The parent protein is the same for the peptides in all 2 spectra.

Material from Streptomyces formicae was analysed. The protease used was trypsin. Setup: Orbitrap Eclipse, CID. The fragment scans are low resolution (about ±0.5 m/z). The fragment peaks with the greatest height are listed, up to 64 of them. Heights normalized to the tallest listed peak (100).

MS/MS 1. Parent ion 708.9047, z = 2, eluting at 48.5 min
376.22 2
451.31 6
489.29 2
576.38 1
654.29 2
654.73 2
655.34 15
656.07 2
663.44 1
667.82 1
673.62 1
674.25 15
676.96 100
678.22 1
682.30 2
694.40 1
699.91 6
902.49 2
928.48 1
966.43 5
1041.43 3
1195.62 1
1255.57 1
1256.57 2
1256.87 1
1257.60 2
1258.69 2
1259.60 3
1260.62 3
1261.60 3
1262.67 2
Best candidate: [TMTpro]-ALSM[Oxidation]GADK[TMTpro] (confidence 0.99)
Fragment ions: 376.22 b1, 451.31 y1, 489.29 b2, 576.38 b3, 699.91 precursor-H2O 2+, 966.43 b7, 1041.43 y7

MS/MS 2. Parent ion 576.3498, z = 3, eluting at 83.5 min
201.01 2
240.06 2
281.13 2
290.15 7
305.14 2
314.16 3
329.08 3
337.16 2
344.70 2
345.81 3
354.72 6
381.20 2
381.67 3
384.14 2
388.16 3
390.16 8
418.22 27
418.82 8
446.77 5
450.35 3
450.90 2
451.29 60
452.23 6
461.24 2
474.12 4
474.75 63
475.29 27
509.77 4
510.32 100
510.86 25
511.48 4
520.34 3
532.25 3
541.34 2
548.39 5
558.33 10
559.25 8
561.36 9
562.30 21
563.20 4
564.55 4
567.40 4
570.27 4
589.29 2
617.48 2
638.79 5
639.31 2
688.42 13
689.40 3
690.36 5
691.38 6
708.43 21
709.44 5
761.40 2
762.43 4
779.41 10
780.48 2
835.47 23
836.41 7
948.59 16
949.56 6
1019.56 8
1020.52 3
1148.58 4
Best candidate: [TMTpro]-QLAAFLAEQK[TMTpro] (confidence 0.99)
Fragment ions: 290.15 y2 2+, 354.72 y3 2+, 418.22 b5 2+, 446.77 y5 2+, 451.29 y1, 452.23 y1 iso1, 474.75 b6 2+, 510.32 b7 2+, 520.34 y6 2+, 561.36 y2-H2O, 562.30 y2-NH3, 563.20 y2-NH3 iso1, 688.42 b4, 689.40 b4 iso1, 690.36 y3-H2O, 691.38 y3-NH3, 708.43 y3, 709.44 y3 iso1, 761.40 y4-H2O, 762.43 y4-NH3, 779.41 y4, 780.48 y4 iso1, 835.47 b5, 836.41 b5 iso1, 948.59 b6, 949.56 b6 iso1, 1019.56 b7, 1020.52 b7 iso1, 1148.58 b8

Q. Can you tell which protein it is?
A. Electron transfer flavoprotein subunit beta (KY5_0897c, A0A291Q352).

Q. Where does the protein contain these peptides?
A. ALSMGADK (76-83), QLAAFLAEQK (250-259).

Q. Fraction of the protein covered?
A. They account for 18 of the protein's 261 residues (7%).